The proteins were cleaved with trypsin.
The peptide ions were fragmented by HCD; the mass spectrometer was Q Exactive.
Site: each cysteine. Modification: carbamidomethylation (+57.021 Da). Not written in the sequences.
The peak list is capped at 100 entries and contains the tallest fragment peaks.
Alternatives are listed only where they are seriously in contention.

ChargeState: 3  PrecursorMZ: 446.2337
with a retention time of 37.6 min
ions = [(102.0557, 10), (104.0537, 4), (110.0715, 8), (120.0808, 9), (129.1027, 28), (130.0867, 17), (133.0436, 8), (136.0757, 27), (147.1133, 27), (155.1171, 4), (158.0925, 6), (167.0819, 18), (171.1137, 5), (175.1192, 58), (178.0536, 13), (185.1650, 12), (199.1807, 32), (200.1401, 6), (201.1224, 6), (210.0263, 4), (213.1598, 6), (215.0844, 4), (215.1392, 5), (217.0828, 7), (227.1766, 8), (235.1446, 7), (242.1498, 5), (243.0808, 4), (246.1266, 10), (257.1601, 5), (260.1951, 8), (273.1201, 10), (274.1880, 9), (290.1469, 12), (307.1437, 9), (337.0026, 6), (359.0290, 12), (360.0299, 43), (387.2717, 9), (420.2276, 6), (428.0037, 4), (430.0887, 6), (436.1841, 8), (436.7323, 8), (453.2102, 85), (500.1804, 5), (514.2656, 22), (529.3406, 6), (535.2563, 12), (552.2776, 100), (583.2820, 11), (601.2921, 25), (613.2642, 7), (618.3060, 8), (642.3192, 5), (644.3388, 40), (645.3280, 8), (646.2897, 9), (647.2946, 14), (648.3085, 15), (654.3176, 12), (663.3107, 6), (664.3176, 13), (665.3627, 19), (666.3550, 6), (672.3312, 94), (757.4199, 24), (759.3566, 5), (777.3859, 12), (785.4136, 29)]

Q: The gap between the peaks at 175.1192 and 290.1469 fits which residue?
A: Gap: 115.0277 | Match: aspartate (D) | Residue mass: 115.0269

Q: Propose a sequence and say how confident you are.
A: ERLDSAIVYDR (confidence 99%)

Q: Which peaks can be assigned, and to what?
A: 102.0557 [a1] | 136.0757 [Imm-Y] | 158.0925 [y1-17] | 175.1192 [y1] | 185.1650 [int IV-28] | 213.1598 [int IV] | 273.1201 [y2-17] | 290.1469 [y2] | 436.1841 [y3-17] | 453.2102 [y3] | 514.2656 [b4] | 535.2563 [y4-17] | 552.2776 [y4] | 583.2820 [b5-18] | 601.2921 [b5] | 644.3388 [a6] | 654.3176 [b6-18] | 665.3627 [y5] | 672.3312 [b6] | 757.4199 [a7] | 785.4136 [b7]

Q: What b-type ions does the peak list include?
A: b4, b5, b6 and b7.